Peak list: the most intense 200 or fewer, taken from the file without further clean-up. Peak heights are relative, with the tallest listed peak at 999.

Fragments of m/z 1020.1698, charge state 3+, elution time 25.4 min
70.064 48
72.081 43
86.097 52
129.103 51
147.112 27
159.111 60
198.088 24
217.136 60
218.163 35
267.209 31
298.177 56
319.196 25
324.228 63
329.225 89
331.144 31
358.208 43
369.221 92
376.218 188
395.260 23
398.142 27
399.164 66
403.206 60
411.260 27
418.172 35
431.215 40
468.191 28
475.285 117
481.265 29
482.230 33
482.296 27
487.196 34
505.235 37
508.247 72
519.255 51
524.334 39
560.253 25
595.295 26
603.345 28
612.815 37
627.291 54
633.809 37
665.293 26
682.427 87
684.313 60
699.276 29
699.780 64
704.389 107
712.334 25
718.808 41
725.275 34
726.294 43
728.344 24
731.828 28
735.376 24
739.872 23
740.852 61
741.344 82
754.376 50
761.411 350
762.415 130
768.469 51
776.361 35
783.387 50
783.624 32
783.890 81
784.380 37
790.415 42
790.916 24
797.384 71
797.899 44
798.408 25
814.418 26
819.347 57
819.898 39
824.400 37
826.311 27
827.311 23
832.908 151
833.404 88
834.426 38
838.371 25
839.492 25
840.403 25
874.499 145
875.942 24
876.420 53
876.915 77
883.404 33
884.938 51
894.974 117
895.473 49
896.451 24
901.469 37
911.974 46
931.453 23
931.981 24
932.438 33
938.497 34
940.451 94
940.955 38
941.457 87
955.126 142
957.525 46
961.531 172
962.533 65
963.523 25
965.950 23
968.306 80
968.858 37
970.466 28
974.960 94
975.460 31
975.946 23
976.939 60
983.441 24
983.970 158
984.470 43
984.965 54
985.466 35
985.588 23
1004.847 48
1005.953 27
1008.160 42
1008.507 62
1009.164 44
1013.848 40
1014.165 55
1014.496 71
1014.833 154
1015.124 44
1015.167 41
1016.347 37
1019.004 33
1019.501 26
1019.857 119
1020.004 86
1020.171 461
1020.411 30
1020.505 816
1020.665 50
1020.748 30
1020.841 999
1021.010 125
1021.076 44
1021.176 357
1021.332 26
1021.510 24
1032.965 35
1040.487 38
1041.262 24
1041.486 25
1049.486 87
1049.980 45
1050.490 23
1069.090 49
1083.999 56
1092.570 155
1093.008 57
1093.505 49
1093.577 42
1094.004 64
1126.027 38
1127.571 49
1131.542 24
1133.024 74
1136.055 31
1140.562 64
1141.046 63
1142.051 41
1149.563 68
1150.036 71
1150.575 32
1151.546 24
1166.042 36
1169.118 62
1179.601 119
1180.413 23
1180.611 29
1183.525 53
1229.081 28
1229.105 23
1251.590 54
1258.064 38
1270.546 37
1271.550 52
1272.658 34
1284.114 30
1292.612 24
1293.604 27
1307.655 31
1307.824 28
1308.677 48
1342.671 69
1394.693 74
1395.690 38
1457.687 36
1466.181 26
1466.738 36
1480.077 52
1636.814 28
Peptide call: C[+57.0215]DN[-17.0265]SHKTPFISPLLASQSMSIGTQVGTAK
Chance of being right: 0.65
Not ruled out: something else (0.35)
Measured neutral mass: 3057.488 Da
Marked peaks:
147.112: y1
319.196: y3
376.218: y4
475.285: y5
603.345: y6
704.389: y7
761.411: y8
874.499: y9
961.531: y10
481.265: y10^2
1092.570: y11
1179.601: y12
1307.655: y13
1394.693: y14
894.974: y18^2
938.497: y19^2
725.275: b6
826.311: b7
1183.525: b10
1270.546: b11
684.313: b12^2
740.852: b13^2
797.384: b14^2
832.908: b15^2
876.420: b16^2
940.451: b17^2
983.970: b18^2
1049.486: b19^2
1093.008: b20^2
1149.563: b21^2
1292.612: b24^2
129.103: y1-H2O
358.208: y4-H2O
731.828: b13-H2O^2
824.400: b15-NH3^2
931.453: b17-H2O^2
974.960: b18-H2O^2
1040.487: b19-H2O^2
1083.999: b20-H2O^2
1140.562: b21-H2O^2
1141.046: b21-NH3^2
1284.114: b24-NH3^2
1014.165: prec-H2O^3
1020.171: prec^3
298.177: internal ISP
324.228: internal PLL
411.260: internal ISPL
482.296: internal PLLAS
70.064: immonium P
72.081: immonium V
86.097: immonium L/I
762.415: y8 isotope
827.311: b7 isotope
833.404: b15^2 isotope
876.915: b16^2 isotope
895.473: y18^2 isotope
940.955: b17^2 isotope
962.533: y10 isotope
975.460: b18-H2O^2 isotope
984.470: b18^2 isotope
984.965: b18^2 2nd isotope
985.466: b18^2 3rd isotope
1014.496: prec-H2O^3 isotope
1014.833: prec-H2O^3 2nd isotope
1015.167: prec-H2O^3 3rd isotope
1020.505: prec^3 isotope
1020.841: prec^3 2nd isotope
1021.176: prec^3 3rd isotope
1049.980: b19^2 isotope
1050.490: b19^2 2nd isotope
1093.505: b20^2 isotope
1093.577: y11 isotope
1094.004: b20^2 2nd isotope
1180.611: y12 isotope
1271.550: b11 isotope
1395.690: y14 isotope

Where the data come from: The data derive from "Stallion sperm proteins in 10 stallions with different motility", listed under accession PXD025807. Source organism: Equus caballus. Experimental condition: material: spermatozoa; method: reversed-phase UHPLC, positive ESI, Q-TOF, auto MS/MS, label-free. The digest was prepared with trypsin. Peptides were fragmented with CID.